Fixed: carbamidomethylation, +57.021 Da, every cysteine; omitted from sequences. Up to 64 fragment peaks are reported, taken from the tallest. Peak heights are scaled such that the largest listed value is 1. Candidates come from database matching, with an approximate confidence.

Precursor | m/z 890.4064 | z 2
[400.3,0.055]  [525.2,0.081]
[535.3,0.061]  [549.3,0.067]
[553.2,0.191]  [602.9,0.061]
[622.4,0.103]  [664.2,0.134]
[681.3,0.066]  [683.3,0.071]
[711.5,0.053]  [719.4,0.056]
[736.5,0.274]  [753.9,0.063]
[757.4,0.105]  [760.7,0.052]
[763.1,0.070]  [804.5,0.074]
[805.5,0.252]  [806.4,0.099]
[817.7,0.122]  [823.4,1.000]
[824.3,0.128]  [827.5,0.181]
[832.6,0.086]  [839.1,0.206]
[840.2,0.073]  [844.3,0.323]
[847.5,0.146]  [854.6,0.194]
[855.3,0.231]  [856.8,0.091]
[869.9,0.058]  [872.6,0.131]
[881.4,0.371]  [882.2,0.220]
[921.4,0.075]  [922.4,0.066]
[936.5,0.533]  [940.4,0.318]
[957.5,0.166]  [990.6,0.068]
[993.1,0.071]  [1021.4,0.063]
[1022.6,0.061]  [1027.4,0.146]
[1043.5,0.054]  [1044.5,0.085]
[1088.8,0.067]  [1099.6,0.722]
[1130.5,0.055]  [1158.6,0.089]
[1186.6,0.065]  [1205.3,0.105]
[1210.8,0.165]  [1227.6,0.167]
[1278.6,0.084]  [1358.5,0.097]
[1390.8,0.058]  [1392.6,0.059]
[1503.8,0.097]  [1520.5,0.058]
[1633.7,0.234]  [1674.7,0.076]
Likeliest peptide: DCNYQYISNSFQIK (99%)
PTMs: only the fixed ones | Theoretical neutral mass: 1778.7934 Da | Precursor mass error: +2.7 ppm | Intensity explained: 61% | Precursor neutral mass: 1778.798 Da | Stretches of unproven order: D1-N3
Ion assignments:
- 535.3: y4
- 622.4: y5
- 736.5: y6
- 823.4: y7
- 936.5: y8
- 1099.6: y9
- 1227.6: y10
- 1390.8: y11
- 553.2: b4
- 681.3: b5
- 844.3: b6
- 957.5: b7
- 1044.5: b8
- 1158.6: b9
- 1392.6: b11
- 1520.5: b12
- 1633.7: b13
- 719.4: y6-NH3
- 805.5: y7-H2O
- 664.2: b5-NH3
- 940.4: b7-NH3
- 1027.4: b8-NH3
- 525.2: a4
- 1130.5: a9
- 881.4: parent-H2O++
- 824.3: y7 isotope

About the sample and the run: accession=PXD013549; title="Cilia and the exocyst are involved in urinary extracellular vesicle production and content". Taxonomy: Canis lupus familiaris. EVs from conditioned medium isolated by differential ultracentrifugation (143,000 x g); reduced, alkylated, trypsin-digested with deoxycholate, Strata-X cleanup; nano-LC C18 5–50% acetonitrile gradient on Orbitrap Elite. Proteins were proteolysed with trypsin. The data come from LTQ Orbitrap Elite. The fragment scans are low resolution (about ±0.5 m/z).